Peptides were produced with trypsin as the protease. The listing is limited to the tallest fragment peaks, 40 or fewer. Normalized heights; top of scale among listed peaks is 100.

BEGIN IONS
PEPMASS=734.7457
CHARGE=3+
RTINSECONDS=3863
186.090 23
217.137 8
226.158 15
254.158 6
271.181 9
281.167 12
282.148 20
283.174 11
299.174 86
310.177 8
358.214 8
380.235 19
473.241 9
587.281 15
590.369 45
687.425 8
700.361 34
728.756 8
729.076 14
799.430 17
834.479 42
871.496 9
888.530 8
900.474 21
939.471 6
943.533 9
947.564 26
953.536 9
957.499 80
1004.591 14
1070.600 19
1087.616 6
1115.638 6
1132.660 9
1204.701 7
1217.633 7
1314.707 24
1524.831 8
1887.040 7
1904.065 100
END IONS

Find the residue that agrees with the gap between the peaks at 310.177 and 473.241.
The gap is 163.064, which matches tyrosine (Y), residue mass 163.063.

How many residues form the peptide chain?
20 residues long.

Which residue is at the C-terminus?
Lysine (K)

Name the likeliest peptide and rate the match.
QGIPGPKPLPFLGTVLNYYK [very strong]

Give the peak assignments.
186.090 [b(2)]; 226.158 [internal-PK]; 271.181 [a(3)]; 281.167 [b(3)-H2O]; 282.148 [b(3)-NH3]; 283.174 [internal-GPK]; 299.174 [b(3)]; 310.177 [y(2)]; 358.214 [internal-LPF]; 380.235 [internal-PGPK]; 473.241 [y(3)]; 587.281 [y(4)]; 590.369 [internal-PGPKPL]; 700.361 [y(5)]; 728.756 [parent-H2O 3+]; 729.076 [parent-NH3 3+]; 799.430 [y(6)]; 871.496 [b(9)-NH3]; 888.530 [b(9)]; 900.474 [y(7)]; 939.471 [y(8)-H2O]; 943.533 [y(17)-H2O 2+]; 957.499 [y(8)]; 1070.600 [y(9)]; 1115.638 [b(11)-NH3]; 1132.660 [b(11)]; 1217.633 [y(10)]; 1314.707 [y(11)]; 1524.831 [y(13)]; 1887.040 [y(17)-NH3]; 1904.065 [y(17)]

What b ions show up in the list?
b2, b3, b9 and b11.

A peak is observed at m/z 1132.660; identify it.
m/z 1132.660 is b(11): the first 11 residues (QGIPGPKPLPF), charge 1+.

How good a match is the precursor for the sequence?
Calculation gives m/z 734.7489, hence an error of -4.4 ppm.

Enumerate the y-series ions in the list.
y2, y3, y4, y5, y6, y7, y8, y9, y10, y11, y13 and y17.